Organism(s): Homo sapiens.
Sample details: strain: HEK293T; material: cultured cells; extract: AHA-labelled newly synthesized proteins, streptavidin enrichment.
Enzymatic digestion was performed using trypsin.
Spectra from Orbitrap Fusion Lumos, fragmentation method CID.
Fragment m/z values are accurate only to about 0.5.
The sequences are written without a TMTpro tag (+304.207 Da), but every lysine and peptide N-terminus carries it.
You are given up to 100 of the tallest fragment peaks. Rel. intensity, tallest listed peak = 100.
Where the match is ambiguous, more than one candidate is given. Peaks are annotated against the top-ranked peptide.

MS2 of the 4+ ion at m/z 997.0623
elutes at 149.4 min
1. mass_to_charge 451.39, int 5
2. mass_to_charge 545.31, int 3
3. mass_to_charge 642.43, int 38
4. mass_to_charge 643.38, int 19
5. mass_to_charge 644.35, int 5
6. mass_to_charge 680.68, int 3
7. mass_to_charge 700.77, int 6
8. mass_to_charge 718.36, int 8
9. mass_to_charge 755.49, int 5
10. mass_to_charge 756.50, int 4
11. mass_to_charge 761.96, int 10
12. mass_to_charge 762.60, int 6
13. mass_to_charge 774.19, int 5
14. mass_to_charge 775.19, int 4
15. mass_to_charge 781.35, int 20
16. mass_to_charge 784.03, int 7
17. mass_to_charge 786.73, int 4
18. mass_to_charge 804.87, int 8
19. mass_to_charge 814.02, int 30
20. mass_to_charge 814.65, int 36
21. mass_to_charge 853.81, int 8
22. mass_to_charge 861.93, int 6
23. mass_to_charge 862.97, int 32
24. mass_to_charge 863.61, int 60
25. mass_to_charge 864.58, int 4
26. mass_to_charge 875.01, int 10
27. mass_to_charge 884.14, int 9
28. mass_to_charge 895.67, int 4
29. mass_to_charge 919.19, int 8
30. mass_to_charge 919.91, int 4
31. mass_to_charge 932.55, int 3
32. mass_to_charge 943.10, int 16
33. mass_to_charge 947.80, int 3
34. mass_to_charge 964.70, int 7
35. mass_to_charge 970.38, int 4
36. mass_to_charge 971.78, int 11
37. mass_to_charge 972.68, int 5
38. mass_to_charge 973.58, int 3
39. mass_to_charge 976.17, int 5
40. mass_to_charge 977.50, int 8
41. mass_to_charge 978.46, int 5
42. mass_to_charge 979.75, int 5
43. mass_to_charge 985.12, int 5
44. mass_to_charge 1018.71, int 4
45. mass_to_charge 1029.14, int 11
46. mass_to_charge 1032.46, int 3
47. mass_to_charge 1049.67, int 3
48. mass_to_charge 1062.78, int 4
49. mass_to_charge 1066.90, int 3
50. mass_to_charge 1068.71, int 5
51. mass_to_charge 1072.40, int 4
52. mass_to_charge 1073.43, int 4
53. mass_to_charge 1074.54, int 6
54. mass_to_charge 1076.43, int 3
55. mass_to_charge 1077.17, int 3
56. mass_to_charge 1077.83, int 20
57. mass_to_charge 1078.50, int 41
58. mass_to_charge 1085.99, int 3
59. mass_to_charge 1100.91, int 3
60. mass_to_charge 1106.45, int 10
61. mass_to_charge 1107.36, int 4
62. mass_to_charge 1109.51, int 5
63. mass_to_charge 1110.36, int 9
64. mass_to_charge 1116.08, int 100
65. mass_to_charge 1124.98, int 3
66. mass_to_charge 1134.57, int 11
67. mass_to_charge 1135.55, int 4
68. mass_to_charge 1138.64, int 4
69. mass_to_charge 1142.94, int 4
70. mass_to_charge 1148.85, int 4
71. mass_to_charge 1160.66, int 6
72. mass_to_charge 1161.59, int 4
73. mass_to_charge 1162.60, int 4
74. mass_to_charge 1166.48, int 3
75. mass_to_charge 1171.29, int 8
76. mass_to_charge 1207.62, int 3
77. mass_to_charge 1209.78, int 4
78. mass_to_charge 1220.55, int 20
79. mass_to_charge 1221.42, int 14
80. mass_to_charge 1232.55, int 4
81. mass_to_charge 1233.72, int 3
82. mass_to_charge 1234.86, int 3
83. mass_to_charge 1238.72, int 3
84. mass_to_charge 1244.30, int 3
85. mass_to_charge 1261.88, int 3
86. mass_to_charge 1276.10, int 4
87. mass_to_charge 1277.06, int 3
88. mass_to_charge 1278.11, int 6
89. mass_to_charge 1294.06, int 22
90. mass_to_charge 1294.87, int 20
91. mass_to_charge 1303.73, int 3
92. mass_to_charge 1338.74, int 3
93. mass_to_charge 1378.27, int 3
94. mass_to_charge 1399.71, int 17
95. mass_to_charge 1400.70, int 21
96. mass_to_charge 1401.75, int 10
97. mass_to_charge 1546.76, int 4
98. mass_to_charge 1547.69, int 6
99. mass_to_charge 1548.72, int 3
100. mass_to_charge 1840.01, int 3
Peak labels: 545.31 -> y4, 642.43 -> y5, 755.49 -> y6, 1073.43 -> y9, 1160.66 -> y10, 1399.71 -> y13, 1546.76 -> y14, 1207.62 -> y22^2, 895.67 -> b3, 1220.55 -> b14^2, 814.02 -> b14^3, 1294.06 -> b15^2, 862.97 -> b15^3, 919.19 -> b17^3, 971.78 -> b19^3, 1077.83 -> b22^3, 814.65 -> y15-18^2, 1029.14 -> y19-18^2, 643.38 -> y5 isotope, 1161.59 -> y10 isotope
Possible sequences:
#1 GTKPFKPLEQLMGVFPAASGNFLPPSWR	0.99
PTMs: only the fixed ones
Intensity explained: 32%
Bond coverage: 10 of 27
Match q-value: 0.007
Neutral mass: 3984.220 Da
Stretches of unproven order: G1-K3, P4-K6, P7-V14, P16-A17, G20-F22, P25-R28